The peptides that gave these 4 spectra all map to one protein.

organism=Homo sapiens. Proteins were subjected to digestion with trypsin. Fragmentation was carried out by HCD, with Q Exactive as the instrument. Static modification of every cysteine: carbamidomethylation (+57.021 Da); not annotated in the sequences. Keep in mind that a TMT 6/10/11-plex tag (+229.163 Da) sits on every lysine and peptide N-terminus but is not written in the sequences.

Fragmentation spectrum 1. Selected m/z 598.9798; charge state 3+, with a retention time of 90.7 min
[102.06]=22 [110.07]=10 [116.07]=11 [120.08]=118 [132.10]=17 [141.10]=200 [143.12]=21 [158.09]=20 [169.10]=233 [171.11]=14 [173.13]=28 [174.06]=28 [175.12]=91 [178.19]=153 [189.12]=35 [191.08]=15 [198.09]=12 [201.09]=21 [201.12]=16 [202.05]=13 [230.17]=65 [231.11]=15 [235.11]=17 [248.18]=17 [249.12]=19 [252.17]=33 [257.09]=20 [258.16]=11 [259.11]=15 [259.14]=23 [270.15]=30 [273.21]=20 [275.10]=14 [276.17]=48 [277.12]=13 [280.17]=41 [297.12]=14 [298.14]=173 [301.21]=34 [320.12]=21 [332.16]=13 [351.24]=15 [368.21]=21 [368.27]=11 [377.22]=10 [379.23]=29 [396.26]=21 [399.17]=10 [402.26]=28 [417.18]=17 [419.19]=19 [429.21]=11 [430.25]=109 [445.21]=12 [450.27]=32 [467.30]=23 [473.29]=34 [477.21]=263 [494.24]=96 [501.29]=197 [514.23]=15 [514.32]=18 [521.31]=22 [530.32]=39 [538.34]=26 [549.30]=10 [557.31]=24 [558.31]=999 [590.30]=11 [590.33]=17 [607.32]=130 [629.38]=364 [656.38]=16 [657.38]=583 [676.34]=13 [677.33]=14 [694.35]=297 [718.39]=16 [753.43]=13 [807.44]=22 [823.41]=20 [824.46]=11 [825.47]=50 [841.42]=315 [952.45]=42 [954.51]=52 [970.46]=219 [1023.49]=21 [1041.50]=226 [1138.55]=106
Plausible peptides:
1. AEAGVPAEFSIW[Dioxidation]TR, very likely, 90%
Peak annotations:
102.06 → imm E
120.08 → imm F
141.10 → int. PA-CO
158.09 → y1-NH3
169.10 → int. PA
173.13 → int. SI-CO
175.12 → y1
201.09 → int. EA
201.12 → int. SI
230.17 → cleaved tag
235.11 → int. FS
249.12 → int. EF-CO
258.16 → y2-H2O
259.11 → int. EF-H2O
259.14 → y2-NH3
273.21 → a1
276.17 → y2
277.12 → int. EF
298.14 → int. PAE
301.21 → b1
320.12 → int. W[Dioxidation]T
332.16 → int. IW[Dioxidation]
402.26 → a2
419.19 → int. SIW[Dioxidation]
430.25 → b2
445.21 → int. PAEF
473.29 → a3
477.21 → y3-NH3
494.24 → y3
501.29 → b3
530.32 → a4
558.31 → b4
590.30 → y4-NH3
607.32 → y4
629.38 → a5
657.38 → b5
676.34 → y5-H2O
677.33 → y5-NH3
694.35 → y5
823.41 → y6-H2O
825.47 → b7
841.42 → y6
952.45 → y7-H2O
954.51 → b8
970.46 → y7
1023.49 → y8-H2O
1041.50 → y8
1138.55 → y9

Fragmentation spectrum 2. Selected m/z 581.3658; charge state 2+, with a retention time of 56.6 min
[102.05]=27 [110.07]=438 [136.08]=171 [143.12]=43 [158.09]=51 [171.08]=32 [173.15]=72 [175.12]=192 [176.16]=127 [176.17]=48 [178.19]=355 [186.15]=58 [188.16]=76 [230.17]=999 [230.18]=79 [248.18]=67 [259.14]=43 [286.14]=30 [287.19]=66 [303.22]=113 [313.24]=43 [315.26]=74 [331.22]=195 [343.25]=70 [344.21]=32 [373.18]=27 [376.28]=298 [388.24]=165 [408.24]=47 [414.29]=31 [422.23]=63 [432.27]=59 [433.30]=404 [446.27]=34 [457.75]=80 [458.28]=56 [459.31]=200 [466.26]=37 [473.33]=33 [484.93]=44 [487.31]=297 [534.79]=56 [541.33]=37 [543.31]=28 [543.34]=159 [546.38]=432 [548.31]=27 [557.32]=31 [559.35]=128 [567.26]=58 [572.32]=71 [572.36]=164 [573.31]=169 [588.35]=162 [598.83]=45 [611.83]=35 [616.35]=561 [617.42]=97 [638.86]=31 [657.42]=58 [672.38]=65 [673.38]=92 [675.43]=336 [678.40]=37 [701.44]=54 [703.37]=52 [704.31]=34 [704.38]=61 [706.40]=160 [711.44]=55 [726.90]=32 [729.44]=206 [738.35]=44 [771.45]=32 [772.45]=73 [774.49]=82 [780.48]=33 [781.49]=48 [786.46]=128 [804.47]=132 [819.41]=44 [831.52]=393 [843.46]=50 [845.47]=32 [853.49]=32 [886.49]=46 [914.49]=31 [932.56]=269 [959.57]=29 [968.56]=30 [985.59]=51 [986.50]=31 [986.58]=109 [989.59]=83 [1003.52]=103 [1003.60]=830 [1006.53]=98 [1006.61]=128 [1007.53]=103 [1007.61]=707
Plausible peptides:
1. TGVELGK, near certain, 99%
Peak annotations:
102.05 → imm E
230.17 → cleaved tag
286.14 → int. GVE
303.22 → a1
331.22 → b1
376.28 → y1
388.24 → b2
433.30 → y2
459.31 → a3
487.31 → b3
546.38 → y3
572.36 → prec-H2O²⁺
588.35 → a4
616.35 → b4
657.42 → y4-H2O
675.43 → y4
701.44 → a5
729.44 → b5
774.49 → y5
786.46 → b6
831.52 → y6

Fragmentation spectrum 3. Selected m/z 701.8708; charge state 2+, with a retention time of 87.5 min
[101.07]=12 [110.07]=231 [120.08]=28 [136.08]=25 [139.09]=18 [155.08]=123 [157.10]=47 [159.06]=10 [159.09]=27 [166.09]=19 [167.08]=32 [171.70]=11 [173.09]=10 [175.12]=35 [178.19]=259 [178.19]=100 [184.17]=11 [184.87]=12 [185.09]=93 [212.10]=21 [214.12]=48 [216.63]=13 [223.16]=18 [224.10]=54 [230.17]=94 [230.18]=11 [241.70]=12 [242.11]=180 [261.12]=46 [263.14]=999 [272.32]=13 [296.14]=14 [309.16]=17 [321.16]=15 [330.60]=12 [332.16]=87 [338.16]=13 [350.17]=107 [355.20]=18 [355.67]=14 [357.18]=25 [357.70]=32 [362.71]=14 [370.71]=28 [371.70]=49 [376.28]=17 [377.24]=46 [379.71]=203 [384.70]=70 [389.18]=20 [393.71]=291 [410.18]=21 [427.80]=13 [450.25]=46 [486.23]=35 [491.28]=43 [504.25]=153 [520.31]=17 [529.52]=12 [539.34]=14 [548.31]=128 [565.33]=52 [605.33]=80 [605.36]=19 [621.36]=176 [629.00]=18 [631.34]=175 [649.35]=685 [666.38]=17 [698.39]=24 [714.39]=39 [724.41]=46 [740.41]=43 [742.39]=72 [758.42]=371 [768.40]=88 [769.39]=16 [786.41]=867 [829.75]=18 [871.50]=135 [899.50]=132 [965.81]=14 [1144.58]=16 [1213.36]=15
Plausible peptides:
1. FNGTHIPGSPF, near certain, 99%
Peak annotations:
110.07 → imm H
120.08 → imm F
155.08 → int. PG
157.10 → int. SP-CO
166.09 → y1
167.08 → int. SP-H2O
185.09 → int. SP
224.10 → int. PGS-H2O
230.17 → cleaved tag
242.11 → int. PGS
263.14 → y2
296.14 → int. GTH
332.16 → y3-H2O
350.17 → y3
355.20 → int. IPGS
377.24 → b1
384.70 → b5-H2O²⁺
389.18 → y4-H2O
393.71 → b5²⁺
410.18 → int. NGTH
450.25 → b6²⁺
486.23 → y5-H2O
491.28 → b2
504.25 → y5
520.31 → a3
548.31 → b3
621.36 → a4
631.34 → b4-H2O
649.35 → b4
758.42 → a5
768.40 → b5-H2O
769.39 → b5-NH3
786.41 → b5
871.50 → a6
899.50 → b6

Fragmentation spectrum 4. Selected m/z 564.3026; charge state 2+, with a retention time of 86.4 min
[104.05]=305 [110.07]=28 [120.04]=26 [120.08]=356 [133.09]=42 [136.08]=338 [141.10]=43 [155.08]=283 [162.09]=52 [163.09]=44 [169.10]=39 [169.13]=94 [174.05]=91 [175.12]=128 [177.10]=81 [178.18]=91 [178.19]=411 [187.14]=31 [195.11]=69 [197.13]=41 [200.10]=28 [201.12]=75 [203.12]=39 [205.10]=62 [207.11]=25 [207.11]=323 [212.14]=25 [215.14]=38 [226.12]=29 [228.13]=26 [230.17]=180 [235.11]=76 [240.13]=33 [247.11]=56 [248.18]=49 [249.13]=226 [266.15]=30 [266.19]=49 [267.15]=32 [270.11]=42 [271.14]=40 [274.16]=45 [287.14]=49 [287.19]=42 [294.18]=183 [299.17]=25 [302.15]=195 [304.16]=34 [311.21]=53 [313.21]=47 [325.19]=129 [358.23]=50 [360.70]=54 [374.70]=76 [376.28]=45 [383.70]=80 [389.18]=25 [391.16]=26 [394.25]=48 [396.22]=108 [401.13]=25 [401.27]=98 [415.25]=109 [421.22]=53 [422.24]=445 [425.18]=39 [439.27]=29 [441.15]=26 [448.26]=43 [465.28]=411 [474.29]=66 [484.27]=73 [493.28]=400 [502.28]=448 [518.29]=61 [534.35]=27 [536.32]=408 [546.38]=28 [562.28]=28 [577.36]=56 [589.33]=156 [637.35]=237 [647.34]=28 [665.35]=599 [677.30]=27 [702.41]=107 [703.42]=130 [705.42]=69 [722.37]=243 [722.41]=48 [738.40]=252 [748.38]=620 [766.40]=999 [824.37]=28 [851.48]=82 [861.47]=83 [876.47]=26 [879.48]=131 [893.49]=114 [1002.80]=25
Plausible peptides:
1. GAGSYTIMV, near certain, 99%
Peak annotations:
104.05 → imm M
136.08 → imm Y
230.17 → cleaved tag
249.13 → y2
287.19 → b1
358.23 → b2
415.25 → b3
474.29 → a4
484.27 → b4-H2O
502.28 → b4
637.35 → a5
647.34 → b5-H2O
665.35 → b5
738.40 → a6
748.38 → b6-H2O
766.40 → b6
851.48 → a7
861.47 → b7-H2O
879.48 → b7

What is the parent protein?
Filamin-A (FLNA, P21333).